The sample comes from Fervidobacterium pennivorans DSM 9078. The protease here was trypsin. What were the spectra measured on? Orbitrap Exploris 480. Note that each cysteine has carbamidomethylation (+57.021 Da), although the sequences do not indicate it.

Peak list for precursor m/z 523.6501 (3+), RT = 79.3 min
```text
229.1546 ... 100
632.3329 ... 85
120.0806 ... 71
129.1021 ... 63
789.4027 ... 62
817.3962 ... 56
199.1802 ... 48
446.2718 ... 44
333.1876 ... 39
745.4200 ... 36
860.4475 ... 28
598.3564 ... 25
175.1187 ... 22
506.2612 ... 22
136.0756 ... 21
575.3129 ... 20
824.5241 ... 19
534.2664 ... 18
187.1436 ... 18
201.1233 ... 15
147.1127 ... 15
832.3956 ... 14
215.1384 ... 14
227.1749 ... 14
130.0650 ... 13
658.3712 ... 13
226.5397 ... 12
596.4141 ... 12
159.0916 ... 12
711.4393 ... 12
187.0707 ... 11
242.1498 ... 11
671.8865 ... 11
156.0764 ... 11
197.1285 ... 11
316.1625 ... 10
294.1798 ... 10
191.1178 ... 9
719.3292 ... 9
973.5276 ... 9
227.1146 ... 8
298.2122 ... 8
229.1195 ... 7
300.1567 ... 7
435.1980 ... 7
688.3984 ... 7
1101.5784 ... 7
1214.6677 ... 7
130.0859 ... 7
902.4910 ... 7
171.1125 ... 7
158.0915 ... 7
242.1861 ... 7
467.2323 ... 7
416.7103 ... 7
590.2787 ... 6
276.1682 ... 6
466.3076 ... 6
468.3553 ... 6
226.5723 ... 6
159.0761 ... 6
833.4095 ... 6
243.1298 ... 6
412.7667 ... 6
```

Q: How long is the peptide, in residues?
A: 14 residues long.

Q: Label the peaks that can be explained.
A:
158.0915: y1-NH3
175.1187: y1
199.1802: a2
227.1749: b2
276.1682: y2
300.1567: internal LGE
316.1625: y3-NH3
333.1876: y3
412.7667: b7++
446.2718: y4
468.3553: b4
575.3129: y5
596.4141: b5
632.3329: y6
671.8865: y12++
745.4200: y7
824.5241: b7
860.4475: y8
973.5276: y9
1101.5784: y10
1214.6677: y11

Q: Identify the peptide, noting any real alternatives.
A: {"LIKLQIDLGELGTR": 0.99}

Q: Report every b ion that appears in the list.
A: b2, b4, b5 and b7.